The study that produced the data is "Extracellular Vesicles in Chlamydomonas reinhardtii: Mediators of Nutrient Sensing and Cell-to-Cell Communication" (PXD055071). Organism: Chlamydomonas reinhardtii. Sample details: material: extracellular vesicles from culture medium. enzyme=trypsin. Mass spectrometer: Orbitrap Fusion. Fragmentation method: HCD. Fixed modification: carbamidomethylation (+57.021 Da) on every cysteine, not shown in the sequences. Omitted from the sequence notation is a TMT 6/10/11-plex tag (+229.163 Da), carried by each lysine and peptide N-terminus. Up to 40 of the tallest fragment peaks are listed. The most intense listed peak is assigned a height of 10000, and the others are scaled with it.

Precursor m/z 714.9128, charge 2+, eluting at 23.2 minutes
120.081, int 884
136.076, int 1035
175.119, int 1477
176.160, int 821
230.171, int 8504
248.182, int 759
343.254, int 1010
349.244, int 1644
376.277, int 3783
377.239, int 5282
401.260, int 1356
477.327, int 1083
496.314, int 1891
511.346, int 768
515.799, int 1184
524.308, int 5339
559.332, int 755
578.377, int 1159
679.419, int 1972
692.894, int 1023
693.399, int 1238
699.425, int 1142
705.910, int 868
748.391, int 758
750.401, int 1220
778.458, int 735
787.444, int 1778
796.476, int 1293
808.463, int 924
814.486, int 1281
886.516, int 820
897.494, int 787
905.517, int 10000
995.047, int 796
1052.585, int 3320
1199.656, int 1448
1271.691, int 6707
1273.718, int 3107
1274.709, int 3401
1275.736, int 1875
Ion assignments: 120.081 (immonium F) | 230.171 (whole tag) | 349.244 (a1) | 376.277 (y1) | 377.239 (b1) | 477.327 (y2) | 496.314 (a2) | 524.308 (b2) | 578.377 (y3) | 679.419 (y4) | 705.910 (parent-H2O^2) | 750.401 (b4) | 808.463 (y5) | 905.517 (y6) | 1052.585 (y7)
Candidate sequences:
1. FFPETTTK (near certain)
Modifications: only the fixed ones
Molecular formula: C62[13C]8H107N11[15N]2O18
Bond coverage: 7 of 7
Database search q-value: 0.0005